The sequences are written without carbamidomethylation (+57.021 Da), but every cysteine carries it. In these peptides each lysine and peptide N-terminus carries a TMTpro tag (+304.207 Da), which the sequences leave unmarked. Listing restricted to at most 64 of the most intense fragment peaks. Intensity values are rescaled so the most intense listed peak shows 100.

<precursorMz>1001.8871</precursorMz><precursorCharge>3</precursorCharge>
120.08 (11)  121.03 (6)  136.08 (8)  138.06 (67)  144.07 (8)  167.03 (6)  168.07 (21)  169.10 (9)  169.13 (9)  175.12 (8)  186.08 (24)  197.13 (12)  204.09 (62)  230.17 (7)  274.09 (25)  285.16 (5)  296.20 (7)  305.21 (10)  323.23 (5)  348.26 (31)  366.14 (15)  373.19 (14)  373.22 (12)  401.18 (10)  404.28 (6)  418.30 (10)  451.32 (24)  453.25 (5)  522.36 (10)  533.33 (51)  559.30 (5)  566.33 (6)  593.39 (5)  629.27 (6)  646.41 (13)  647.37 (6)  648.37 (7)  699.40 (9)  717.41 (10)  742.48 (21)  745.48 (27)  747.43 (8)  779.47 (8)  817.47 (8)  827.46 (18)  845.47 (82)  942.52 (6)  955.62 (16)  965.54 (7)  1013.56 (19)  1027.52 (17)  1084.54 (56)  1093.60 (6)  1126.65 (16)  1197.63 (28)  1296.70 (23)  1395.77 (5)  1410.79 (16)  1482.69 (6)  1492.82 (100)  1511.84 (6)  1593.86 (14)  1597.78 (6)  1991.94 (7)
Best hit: LDPSQPALGNLTPVVLGPEELWPTR
Confidence: very high, 99%
Formula: C131[13C]7H220N32[15N]2O40
Theoretical neutral mass: 3002.6402 Da
Error: -0.2 ppm
Share of listed intensity explained: 53%
Bonds covered: 17 of 24
Measured neutral mass: 3002.639 Da
Ion assignments: 175.12: y1 | 373.22: y3 | 559.30: y4 | 1027.52: y8 | 1084.54: y9 | 1197.63: y10 | 1296.70: y11 | 1395.77: y12 | 1492.82: y13 | 1593.86: y14 | 418.30: b1 | 533.33: b2 | 717.41: b4 | 845.47: b5 | 942.52: b6 | 1013.56: b7 | 1126.65: b8 | 1410.79: b11 | 1511.84: b12 | 699.40: b4-18 | 827.46: b5-18 | 817.47: a5 | 169.10: int. PA | 169.13: int. PV-28 | 197.13: int. PV | 285.16: int. LGN | 296.20: int. PVV | 453.25: int. PALGN | 566.33: int. PALGNL | 305.21: cleaved tag

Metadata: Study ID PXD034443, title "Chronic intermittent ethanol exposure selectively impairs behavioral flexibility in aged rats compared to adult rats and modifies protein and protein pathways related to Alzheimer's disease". Species sampled: Rattus norvegicus. The sample: material: hippocampus; time: aged (70 weeks old at start); tmt mix: ethanol gavage and water gavage rats; fraction: 7. Digested with trypsin. Source instrument: Q Exactive HF.